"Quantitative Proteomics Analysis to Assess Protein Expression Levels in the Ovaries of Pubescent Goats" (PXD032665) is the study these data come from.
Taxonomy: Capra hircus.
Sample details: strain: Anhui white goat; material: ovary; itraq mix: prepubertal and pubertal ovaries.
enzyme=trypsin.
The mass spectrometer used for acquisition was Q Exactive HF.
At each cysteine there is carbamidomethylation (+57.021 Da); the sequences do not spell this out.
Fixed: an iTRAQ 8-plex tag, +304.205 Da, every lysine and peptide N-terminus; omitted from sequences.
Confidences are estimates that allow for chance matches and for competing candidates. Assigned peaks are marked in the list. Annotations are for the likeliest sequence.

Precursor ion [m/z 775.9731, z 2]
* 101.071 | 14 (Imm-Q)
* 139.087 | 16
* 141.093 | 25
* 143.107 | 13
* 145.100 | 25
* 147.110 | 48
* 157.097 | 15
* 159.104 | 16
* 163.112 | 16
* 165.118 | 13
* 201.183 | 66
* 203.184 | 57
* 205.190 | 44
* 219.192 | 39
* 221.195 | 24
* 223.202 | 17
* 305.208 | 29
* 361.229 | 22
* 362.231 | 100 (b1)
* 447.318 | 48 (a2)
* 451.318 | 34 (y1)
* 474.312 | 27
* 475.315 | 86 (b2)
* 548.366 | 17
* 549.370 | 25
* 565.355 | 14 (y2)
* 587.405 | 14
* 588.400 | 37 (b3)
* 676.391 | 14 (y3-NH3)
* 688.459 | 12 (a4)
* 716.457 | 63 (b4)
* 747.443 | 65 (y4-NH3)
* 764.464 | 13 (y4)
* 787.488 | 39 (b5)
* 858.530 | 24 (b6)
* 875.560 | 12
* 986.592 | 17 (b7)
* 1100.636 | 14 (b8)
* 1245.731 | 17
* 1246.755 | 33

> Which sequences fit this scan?
  GLLQAAQNK, very high

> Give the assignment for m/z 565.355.
That peak, m/z 565.355, is y2: the last 2 residues (NK), charge 1+.

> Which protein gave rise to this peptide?
Laminin subunit beta 2 (A0A8C2SJ17), residues 1834 to 1842; the same sequence is also encoded elsewhere (other genes: 1).

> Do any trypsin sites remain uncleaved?
Missed cleavages: none.